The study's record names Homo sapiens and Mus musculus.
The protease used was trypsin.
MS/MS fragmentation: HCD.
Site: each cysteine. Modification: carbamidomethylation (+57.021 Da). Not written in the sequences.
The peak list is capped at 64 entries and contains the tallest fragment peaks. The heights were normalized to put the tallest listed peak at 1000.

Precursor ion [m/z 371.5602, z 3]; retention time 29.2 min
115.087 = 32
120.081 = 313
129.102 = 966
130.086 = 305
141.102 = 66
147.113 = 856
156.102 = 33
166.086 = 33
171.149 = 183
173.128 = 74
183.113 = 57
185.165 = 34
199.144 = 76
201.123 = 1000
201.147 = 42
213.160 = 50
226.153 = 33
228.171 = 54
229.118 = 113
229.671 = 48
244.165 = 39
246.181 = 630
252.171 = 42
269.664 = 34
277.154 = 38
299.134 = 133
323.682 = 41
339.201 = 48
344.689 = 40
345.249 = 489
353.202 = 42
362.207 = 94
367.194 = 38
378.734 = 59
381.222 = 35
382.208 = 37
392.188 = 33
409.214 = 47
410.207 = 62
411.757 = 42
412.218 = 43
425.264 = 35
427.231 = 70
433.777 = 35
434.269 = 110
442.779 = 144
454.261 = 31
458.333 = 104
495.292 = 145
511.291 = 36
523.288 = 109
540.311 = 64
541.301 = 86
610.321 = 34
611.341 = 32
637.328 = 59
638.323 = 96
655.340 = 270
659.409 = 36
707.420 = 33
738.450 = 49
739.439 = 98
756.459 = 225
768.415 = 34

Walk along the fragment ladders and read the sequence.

The precursor ion at m/z 371.5602 carries charge 3+, so its neutral mass is 1111.659 Da.

y fragments, read from the C-terminus, starting with one water and one proton (19.018):
y1 147.113: +128.095 = K
y2 246.181: +99.068 = V
y3 345.249: +99.068 = V
y4 458.333: +113.084 = L/I
y6 659.409: +201.076 = a gap that may be N + S (this step gives no order)
y7 756.459: +97.050 = P
Taking the last y ion from MH+ leaves 356.21 = a gap (residues unknown)

Here is the b series, read from the N-terminus and starting from a proton (1.007):
b2 229.118: +228.111 = a gap that may be D + L/I, or E + V, or M + P (this step gives no order)
b4 454.261: +225.143 = a gap that may be K + P (this step gives no order)
b5 541.301: +87.040 = S
b6 655.340: +114.039 = N

Joining the ladders at b 229.118 and y 756.459: 128.10 = K

What the steps support is {228.111}KPSNLVVK; they leave the rest open. Mass does not tell L from I, so L stands for either.

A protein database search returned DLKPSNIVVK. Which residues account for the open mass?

DL weighs 228.111, for the gap of 228.111.
Total: 1111.660 Da calculated, 1111.659 Da from the precursor.

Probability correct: 99%
Peak identities:
129.102,y1-H2O
130.086,y1-NH3
147.113,y1
171.149,internal VV-CO
173.128,y3++
185.165,internal IV-CO
199.144,internal VV
201.123,a2
213.160,internal IV
226.153,internal KP
228.171,y2-H2O
229.118,b2
229.671,y4++
246.181,y2
299.134,internal PSN
339.201,b3-H2O
345.249,y3
378.734,y7++
412.218,internal PSNI
427.231,internal KPSN
433.777,y8-H2O++
434.269,y8-NH3++
442.779,y8++
454.261,b4
458.333,y4
511.291,internal PSNIV
523.288,b5-H2O
541.301,b5
637.328,b6-H2O
655.340,b6
659.409,y6
738.450,y7-H2O
739.439,y7-NH3
756.459,y7